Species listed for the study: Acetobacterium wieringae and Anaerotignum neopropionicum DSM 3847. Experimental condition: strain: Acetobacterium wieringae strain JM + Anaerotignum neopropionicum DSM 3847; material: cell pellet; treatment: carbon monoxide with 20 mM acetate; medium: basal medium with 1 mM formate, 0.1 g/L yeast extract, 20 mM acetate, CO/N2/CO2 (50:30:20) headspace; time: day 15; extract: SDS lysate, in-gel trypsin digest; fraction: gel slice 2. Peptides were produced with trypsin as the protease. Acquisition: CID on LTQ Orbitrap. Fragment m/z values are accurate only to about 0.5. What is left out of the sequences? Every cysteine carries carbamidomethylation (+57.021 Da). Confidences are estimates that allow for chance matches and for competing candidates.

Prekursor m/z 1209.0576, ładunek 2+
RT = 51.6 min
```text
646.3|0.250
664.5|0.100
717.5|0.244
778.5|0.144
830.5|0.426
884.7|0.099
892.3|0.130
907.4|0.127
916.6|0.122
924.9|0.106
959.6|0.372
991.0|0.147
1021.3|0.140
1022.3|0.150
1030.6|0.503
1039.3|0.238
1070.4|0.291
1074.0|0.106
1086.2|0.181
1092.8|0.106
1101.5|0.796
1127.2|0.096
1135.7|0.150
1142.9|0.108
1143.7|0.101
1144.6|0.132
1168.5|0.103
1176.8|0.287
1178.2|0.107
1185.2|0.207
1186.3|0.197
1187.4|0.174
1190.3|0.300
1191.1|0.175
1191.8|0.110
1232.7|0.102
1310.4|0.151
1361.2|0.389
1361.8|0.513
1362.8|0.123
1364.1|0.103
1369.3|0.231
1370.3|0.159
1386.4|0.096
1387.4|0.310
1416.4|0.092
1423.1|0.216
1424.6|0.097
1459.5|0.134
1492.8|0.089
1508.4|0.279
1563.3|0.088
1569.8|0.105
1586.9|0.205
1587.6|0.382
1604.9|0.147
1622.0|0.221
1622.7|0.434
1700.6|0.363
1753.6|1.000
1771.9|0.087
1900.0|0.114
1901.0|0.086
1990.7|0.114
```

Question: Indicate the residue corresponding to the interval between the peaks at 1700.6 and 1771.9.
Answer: The interval measures 71.3 and matches alanine (A), residue mass 71.0.

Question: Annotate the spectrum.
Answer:
- 646.3: y6+
- 717.5: y7+
- 830.5: y8+
- 892.3: b8-NH3+
- 959.6: y9+
- 1030.6: y10+
- 1039.3: b9-NH3+
- 1070.4: y20++
- 1101.5: y11+
- 1168.5: b10-NH3+
- 1185.2: b10+
- 1232.7: y12+
- 1361.8: y13+
- 1362.8: y13+ isotope
- 1369.3: b12-H2O+
- 1370.3: b12-H2O+ isotope
- 1387.4: b12+
- 1508.4: y14+
- 1587.6: b14+
- 1622.7: y15+
- 1700.6: b15+
- 1753.6: y16+
- 1771.9: b16+

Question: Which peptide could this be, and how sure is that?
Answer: NYTGDIMNFEMAAELAEAEGIK
Confidence in the match: 99%

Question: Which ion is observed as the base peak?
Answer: That peak, m/z 1753.6, is y16+: the last 16 residues (MNFEMAAELAEAEGIK), charge 1+.

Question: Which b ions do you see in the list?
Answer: b10, b12, b14, b15 and b16.